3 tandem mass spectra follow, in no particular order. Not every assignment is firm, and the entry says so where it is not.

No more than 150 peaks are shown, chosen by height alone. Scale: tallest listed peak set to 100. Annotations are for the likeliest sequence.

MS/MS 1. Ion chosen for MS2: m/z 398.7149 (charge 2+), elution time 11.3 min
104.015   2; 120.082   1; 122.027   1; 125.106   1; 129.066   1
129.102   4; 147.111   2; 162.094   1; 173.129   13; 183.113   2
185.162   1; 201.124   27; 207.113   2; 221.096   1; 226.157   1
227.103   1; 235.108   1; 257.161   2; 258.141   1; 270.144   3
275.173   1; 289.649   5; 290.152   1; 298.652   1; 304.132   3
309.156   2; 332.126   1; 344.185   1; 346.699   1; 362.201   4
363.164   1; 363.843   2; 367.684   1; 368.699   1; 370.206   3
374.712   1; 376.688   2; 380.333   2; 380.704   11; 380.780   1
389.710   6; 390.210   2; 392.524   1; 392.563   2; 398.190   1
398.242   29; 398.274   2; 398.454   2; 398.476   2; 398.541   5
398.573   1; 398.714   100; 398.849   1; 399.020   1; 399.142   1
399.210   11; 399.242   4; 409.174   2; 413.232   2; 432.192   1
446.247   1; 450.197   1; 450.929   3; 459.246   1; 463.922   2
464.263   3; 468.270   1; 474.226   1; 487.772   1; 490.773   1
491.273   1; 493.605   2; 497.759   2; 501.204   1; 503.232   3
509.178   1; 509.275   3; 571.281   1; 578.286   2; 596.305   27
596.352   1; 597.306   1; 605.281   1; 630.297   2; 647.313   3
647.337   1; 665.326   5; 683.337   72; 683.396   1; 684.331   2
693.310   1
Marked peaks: 147.111 y1 +K; 275.173 y2 +Q; 362.201 y3 +S; 509.275 y4 +F; 596.305 y5 +S; 298.652 y5++; 683.337 y6 +S; 201.124 b2 +IS; 129.102 y1-H2O; 257.161 y2-H2O; 258.141 y2-NH3; 578.286 y5-H2O; 289.649 y5-H2O++; 665.326 y6-H2O; 183.113 b2-H2O; 270.144 b3-H2O; 173.129 a2; 389.710 parent-H2O++; 398.714 parent++; 207.113 SF-CO internal; 235.108 SF internal; 363.164 FSQ internal; 409.174 SSFS internal; 450.197 SFSQ internal; 120.082 immonium F; 290.152 y5-H2O++ isotope; 390.210 parent-H2O++ isotope; 597.306 y5 isotope
Peptide call: ISSFSQK
Confidence in the match: confident
Precursor mass error: +3.2 ppm | Explained intensity: 66% | Bonds covered: 6 of 6 | Order taken from the database: none

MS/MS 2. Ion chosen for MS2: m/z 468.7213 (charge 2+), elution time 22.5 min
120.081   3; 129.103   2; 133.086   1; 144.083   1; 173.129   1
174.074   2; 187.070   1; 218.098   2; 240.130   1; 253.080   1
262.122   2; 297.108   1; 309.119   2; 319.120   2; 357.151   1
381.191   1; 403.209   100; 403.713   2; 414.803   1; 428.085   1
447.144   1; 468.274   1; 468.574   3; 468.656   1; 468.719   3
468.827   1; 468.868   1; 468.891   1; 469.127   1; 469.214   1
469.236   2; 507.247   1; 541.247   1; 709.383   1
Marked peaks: no ion series assigned
Peptide call: no reliable match

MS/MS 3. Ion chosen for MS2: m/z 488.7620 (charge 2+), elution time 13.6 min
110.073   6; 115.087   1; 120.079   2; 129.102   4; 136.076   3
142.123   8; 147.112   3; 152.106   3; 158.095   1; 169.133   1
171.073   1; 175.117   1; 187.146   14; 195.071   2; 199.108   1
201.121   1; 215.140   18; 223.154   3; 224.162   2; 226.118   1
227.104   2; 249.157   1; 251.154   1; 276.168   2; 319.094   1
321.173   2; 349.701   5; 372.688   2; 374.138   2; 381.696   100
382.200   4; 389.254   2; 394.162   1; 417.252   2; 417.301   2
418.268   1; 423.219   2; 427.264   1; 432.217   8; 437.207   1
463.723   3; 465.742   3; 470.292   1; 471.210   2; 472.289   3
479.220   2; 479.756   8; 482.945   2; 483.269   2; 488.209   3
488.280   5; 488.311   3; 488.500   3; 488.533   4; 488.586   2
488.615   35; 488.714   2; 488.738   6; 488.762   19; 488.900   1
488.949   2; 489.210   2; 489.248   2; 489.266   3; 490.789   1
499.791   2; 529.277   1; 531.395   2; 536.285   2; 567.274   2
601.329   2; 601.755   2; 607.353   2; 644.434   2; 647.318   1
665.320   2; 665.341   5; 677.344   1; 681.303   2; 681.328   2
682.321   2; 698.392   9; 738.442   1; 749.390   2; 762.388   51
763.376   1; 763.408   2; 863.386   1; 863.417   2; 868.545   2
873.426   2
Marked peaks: 175.117 y1 +R; 276.168 y2 +T; 389.254 y3 +L; 536.285 y4 +M(ox); 665.320 y5 +E; 762.388 y6 +P; 381.696 y6++; 863.417 y7 +T; 432.217 y7++; 215.140 b2 +LT; 158.095 y1-NH3; 472.289 y4-CH4SO; 601.329 y5-CH4SO; 647.318 y5-H2O; 372.688 y6-H2O++; 423.219 b4-H2O; 187.146 a2; 479.756 parent-H2O++; 488.762 parent++; 199.108 TP internal; 227.104 PE internal; 374.138 PEM(ox) internal; 382.200 y6++ isotope
Peptide call: LTPEM(ox)LTR
Confidence in the match: confident
Precursor mass error: +3.6 ppm | Explained intensity: 57% | Bonds covered: 7 of 7 | Order taken from the database: none

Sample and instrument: Digestion: trypsin. Peptide fragmentation: HCD.